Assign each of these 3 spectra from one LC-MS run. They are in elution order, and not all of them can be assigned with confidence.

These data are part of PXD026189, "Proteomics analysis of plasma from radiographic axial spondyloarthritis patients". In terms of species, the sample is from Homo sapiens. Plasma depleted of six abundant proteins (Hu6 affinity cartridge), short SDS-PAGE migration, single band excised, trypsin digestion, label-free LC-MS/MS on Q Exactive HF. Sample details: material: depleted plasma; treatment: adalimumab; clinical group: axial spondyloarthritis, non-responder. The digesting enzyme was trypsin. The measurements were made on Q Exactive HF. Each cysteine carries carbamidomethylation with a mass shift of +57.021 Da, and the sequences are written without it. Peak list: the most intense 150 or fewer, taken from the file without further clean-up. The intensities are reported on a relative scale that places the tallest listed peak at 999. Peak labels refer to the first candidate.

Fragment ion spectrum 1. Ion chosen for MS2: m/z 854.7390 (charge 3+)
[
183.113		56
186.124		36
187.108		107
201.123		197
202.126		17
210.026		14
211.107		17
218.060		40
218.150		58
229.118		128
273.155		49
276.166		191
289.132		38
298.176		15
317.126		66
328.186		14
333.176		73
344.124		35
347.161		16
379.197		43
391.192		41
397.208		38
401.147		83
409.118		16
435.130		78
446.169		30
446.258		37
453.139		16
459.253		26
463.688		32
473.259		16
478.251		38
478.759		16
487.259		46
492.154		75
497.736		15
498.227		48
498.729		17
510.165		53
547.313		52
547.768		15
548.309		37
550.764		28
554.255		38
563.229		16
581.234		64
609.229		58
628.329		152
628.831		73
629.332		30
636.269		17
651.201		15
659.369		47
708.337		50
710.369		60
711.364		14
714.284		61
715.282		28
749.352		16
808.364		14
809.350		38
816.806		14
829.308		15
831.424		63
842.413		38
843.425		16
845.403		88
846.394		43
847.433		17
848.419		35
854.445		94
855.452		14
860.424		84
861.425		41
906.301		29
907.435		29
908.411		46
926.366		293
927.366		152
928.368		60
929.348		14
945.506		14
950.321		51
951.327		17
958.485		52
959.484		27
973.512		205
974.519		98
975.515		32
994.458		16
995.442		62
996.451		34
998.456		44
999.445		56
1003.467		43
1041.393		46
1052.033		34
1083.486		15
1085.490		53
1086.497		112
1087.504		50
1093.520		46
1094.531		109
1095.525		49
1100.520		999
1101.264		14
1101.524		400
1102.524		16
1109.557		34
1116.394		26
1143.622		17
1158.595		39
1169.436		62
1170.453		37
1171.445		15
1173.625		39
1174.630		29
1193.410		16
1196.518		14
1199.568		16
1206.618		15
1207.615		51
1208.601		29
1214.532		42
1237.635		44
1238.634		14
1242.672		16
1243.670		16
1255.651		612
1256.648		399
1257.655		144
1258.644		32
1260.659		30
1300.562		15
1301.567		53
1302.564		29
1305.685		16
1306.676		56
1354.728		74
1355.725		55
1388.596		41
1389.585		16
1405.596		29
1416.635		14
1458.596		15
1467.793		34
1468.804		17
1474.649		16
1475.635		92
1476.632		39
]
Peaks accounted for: 218.150 (y2) | 333.176 (y3) | 446.258 (y4) | 547.313 (y5) | 710.369 (y6) | 998.456 (y8) | 1085.490 (y9) | 1214.532 (y10) | 1301.567 (y11) | 1388.596 (y12) | 1475.635 (y13) | 860.424 (b8) | 973.512 (b9) | 487.259 (b9^2+) | 1173.625 (b11) | 1260.659 (b12) | 201.123 (y2-NH3) | 1196.518 (y10-H2O) | 1458.596 (y13-NH3) | 842.413 (b8-H2O) | 478.251 (b9-H2O^2+) | 999.445 (b18-NH3^2+) | 298.176 (int PLS) | 202.126 (y2-NH3 M+1) | 861.425 (b8 M+1) | 974.519 (b9 M+1) | 975.515 (b9 M+2) | 1086.497 (y9 M+1) | 1087.504 (y9 M+2) | 1174.630 (b11 M+1) | 1302.564 (y11 M+1) | 1476.632 (y13 M+1)
Likeliest peptide: GM[Oxidation]TRPLSTLISSSQ[Deamidated]SCQYTLDAK isolated at M+1 (strong)

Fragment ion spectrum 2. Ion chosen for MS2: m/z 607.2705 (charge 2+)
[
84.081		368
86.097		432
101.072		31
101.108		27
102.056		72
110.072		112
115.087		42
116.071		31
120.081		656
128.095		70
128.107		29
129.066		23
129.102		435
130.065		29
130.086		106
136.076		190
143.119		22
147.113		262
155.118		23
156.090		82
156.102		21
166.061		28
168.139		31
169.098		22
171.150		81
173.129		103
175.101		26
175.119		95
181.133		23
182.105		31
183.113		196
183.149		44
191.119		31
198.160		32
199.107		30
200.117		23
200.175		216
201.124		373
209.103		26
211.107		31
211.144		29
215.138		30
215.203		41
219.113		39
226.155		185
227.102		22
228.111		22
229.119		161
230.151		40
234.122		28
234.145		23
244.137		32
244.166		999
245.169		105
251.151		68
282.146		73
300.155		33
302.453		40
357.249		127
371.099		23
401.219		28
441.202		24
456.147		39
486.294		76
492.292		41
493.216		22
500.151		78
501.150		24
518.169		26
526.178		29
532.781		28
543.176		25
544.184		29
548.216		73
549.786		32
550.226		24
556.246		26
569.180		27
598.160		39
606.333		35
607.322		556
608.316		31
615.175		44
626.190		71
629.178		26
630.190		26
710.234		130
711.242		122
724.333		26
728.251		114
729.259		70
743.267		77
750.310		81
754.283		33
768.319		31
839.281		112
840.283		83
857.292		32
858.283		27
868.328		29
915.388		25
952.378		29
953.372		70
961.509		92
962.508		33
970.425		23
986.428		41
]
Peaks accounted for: 147.113 (y1) | 244.166 (y2) | 357.249 (y3) | 486.294 (y4) | 493.216 (y8^2+) | 229.119 (b2) | 300.155 (b3) | 728.251 (b6) | 857.292 (b7) | 129.102 (y1-H2O) | 130.086 (y1-NH3) | 226.155 (y2-H2O) | 211.107 (b2-H2O) | 282.146 (b3-H2O) | 710.234 (b6-H2O) | 839.281 (b7-H2O) | 952.378 (b8-H2O) | 102.056 (a1) | 201.124 (a2) | 183.149 (int IP-CO) | 191.119 (int AF-CO) | 211.144 (int IP) | 219.113 (int AF) | 84.081 (immonium K-NH3) | 86.097 (immonium L/I) | 101.108 (immonium K) | 120.081 (immonium F) | 245.169 (y2 M+1) | 729.259 (b6 M+1) | 840.283 (b7-H2O M+1)
Likeliest peptide: EVAFDLEIPK, carrying an iron(III) ion in place of three protons (+52.911 Da) at an undetermined site (strong)

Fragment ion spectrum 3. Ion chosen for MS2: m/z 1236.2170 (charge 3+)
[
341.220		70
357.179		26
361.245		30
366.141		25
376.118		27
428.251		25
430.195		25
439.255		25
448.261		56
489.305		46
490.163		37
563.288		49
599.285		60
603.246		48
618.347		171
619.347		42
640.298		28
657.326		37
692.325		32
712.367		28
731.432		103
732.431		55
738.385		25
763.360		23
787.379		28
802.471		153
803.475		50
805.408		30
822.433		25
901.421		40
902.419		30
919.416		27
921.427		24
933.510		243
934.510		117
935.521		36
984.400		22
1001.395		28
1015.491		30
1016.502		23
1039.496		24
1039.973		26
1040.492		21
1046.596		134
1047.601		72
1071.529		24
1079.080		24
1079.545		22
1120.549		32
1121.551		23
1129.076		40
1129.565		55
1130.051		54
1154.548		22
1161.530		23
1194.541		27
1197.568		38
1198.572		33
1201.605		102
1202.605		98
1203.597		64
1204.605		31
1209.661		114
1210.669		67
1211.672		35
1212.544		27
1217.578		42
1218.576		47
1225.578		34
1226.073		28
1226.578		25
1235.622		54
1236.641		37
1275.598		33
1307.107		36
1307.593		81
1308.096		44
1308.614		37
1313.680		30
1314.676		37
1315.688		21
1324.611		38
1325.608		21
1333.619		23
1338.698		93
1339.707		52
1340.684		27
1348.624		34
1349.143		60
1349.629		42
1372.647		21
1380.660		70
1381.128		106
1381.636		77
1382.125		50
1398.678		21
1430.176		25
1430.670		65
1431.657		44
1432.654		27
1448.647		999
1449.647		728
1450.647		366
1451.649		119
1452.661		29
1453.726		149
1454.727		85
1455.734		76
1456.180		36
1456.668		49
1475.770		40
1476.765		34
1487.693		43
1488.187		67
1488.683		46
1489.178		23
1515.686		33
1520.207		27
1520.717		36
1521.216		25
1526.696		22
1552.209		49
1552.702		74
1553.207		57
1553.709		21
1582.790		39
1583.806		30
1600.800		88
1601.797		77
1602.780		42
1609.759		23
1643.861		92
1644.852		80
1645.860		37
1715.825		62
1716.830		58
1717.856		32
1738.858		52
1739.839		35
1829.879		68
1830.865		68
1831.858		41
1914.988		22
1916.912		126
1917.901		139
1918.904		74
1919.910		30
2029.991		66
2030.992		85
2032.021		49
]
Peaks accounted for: 1218.576 (y9) | 1039.496 (y17^2+) | 1161.530 (y19^2+) | 1225.578 (y20^2+) | 1307.107 (y21^2+) | 1380.660 (y22^2+) | 1430.176 (y23^2+) | 1487.693 (y24^2+) | 1552.209 (y25^2+) | 376.118 (b3) | 490.163 (b4) | 603.246 (b5) | 657.326 (y10-H2O^2+) | 1600.800 (y13-H2O) | 1520.207 (y25-CH4SO^2+) | 1226.073 (y20^2+ M+1) | 1226.578 (y20^2+ M+2) | 1430.670 (y23^2+ M+1) | 1488.187 (y24^2+ M+1) | 1488.683 (y24^2+ M+2) | 1489.178 (y24^2+ M+3) | 1520.717 (y25-CH4SO^2+ M+1) | 1521.216 (y25-CH4SO^2+ M+2) | 1552.702 (y25^2+ M+1) | 1553.207 (y25^2+ M+2) | 1553.709 (y25^2+ M+3) | 1601.797 (y13-H2O M+1)
Likeliest peptide: DMENLEDVFYQMIDESQSLSLCGM[Oxidation]VWEHRK isolated at M+1 (moderate); DMENLEDVFYQM[Oxidation]IDESQSLSLCGMVWEHRK isolated at M+1 (very weak); DMENLEDVFYQMIDESQSLSLCGMVW[Oxidation]EHRK isolated at M+1 (very weak)